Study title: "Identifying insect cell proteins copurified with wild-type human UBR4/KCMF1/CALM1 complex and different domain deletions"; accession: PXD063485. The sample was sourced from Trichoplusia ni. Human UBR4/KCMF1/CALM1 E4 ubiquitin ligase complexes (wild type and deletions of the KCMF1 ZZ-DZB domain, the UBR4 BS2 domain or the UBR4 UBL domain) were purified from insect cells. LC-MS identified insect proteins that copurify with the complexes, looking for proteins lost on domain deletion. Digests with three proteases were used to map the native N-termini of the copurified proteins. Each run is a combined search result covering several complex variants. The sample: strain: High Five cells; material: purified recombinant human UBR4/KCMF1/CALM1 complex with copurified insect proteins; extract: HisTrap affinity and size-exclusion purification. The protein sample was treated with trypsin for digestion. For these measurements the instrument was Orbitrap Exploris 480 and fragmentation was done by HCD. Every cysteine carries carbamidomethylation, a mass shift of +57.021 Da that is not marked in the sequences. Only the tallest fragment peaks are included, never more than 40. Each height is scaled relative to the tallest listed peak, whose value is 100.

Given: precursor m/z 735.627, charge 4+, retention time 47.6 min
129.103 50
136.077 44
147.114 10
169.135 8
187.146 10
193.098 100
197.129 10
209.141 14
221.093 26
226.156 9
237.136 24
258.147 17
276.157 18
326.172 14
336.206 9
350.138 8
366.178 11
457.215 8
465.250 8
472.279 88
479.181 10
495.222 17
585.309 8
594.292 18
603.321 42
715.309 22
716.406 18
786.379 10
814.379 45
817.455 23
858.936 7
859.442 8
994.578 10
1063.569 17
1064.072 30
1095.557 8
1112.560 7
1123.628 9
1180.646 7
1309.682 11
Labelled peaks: 129.103 = y1-H2O+, 136.077 = immonium Y, 147.114 = y1+, 169.135 = int. VP-CO, 193.098 = a2+, 197.129 = int. VP, 209.141 = int. VH-CO, 221.093 = b2+, 226.156 = int. KP, 237.136 = int. VH, 258.147 = y2-H2O+, 276.157 = y2+, 326.172 = int. PVE, 336.206 = int. VHV, 350.138 = b3+, 366.178 = int. EVH, 457.215 = int. MPVE, 465.250 = int. EVHV, 472.279 = y4+, 479.181 = b4+, 495.222 = int. EEVH, 585.309 = y5-H2O+, 603.321 = y5+, 715.309 = b6+, 716.406 = y6+, 786.379 = a7+, 814.379 = b7+, 817.455 = y7+, 858.936 = y15++, 859.442 = y15++ isotope, 1063.569 = y19++, 1064.072 = y19++ isotope, 1095.557 = b10+, 1112.560 = b20++
Match: GYEEVHVPALKPKPFDEGETLMPVEK
Probability correct: 99%
Protein match: U5 small nuclear ribonucleoprotein 200 kDa helicase (LOC113505650, A0A7E5WTU0); Position in protein: 444-469